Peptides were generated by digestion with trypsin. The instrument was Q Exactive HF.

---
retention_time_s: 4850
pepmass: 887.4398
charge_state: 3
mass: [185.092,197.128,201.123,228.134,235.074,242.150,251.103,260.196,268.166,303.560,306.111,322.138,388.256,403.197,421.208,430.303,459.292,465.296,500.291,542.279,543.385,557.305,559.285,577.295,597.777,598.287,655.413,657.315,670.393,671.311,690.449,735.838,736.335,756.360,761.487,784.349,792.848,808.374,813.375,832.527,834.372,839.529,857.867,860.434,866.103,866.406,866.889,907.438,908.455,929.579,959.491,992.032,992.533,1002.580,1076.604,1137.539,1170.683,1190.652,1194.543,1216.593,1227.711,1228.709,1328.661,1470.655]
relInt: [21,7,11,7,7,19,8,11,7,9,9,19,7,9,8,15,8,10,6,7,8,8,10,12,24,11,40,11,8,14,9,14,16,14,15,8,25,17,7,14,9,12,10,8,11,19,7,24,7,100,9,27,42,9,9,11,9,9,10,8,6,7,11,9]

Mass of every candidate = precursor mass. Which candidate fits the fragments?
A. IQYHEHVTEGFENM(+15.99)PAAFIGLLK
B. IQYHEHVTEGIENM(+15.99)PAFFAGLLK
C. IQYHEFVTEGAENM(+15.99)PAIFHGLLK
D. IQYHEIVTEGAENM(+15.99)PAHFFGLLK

Final answer: A, IQYHEHVTEGFENM(+15.99)PAAFIGLLK.

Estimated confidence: secure, 99%
Fragment assignments:
ion	m/z
VT internal	201.123
b2	242.150
y2	260.196
y4	430.303
y9^2+	465.296
b4	542.279
y5	543.385
PAAFIG internal	557.305
b10^2+	597.777
b5	671.311
y6	690.449
b12^2+	735.838
b12^2+ M+1	736.335
y7	761.487
b13-17^2+	784.349
b13^2+	792.848
b6	808.374
y8	832.527
b14-17^2+	857.867
parent-64^3+	866.103
b7	907.438
y9	929.579
y10	1076.604
b9	1137.539
y11	1190.652
b10	1194.543
b12	1470.655